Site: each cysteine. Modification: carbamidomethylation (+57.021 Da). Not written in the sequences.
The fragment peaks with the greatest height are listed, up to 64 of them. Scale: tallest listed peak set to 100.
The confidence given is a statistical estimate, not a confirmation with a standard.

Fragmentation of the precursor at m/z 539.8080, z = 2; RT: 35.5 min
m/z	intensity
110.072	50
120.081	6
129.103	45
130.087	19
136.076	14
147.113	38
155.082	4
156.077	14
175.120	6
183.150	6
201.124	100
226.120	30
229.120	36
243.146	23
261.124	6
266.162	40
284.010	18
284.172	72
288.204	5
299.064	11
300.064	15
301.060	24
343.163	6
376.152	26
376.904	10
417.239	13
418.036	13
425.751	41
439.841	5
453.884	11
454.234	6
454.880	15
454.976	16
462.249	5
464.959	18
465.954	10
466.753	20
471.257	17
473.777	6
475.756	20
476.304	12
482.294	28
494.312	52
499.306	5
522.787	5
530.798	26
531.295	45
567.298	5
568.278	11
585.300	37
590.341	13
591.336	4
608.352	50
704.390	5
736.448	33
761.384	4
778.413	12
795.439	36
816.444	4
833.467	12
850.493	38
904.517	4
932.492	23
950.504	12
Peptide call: DLNKNPIHK, 99%
Modified residues: none; Elemental formula: C47H79N15O14; Matched intensity: 71%; Source protein: Leucine-rich repeat neuronal protein 1 (LRRN1, Q6UXK5); Species: Homo sapiens; Observed mass: 1077.601 Da; Order not shown by the fragments: P6-I7
Ion assignments:
- 110.072: immonium H
- 129.103: y1-H2O
- 130.087: y1-NH3
- 147.113: y1
- 201.124: a2
- 229.120: b2
- 243.146: int. NK
- 266.162: y2-H2O
- 284.172: y2
- 343.163: b3
- 417.239: y7-NH3^2
- 425.751: y7^2
- 454.234: b4-NH3
- 462.249: int. NPIH
- 466.753: b8^2
- 471.257: b4
- 473.777: y8-NH3^2
- 482.294: y8^2
- 494.312: y4
- 530.798: p-H2O^2
- 531.295: p-NH3^2
- 568.278: b5-NH3
- 585.300: b5
- 608.352: y5
- 736.448: y6
- 778.413: b7-NH3
- 795.439: b7
- 833.467: y7-NH3
- 850.493: y7
- 932.492: b8

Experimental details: The sample derives from Homo sapiens. Ion dissociation was performed by HCD.